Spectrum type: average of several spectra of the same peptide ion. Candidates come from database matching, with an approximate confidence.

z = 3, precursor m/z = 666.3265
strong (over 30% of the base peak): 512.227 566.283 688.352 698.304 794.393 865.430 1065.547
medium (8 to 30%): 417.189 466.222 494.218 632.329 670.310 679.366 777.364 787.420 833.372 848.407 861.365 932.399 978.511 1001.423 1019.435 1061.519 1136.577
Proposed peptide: PDLADWYASLADLYQQK [99%]
Mods: none
Chemical formula: C92H133N21O29
Theoretical neutral mass: 1995.9578 Da
Bonds covered: 9 of 16
Residues whose order the peaks leave open: P1-D5, Y14-K17
Explained peaks: b5-H2O (494.218), b5 (512.227), y4 (566.283), a6 (670.310), y5 (679.366), b6 (698.304), y6-NH3 (777.364), y6 (794.393), a7 (833.372), y7-NH3 (848.407), b7 (861.365), y7 (865.430), b8 (932.399), y8 (978.511), b9-H2O (1001.423), b9 (1019.435), y9 (1065.547), y10 (1136.577)

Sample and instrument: Organism of origin: Zea mays. Fragmentation type: CID.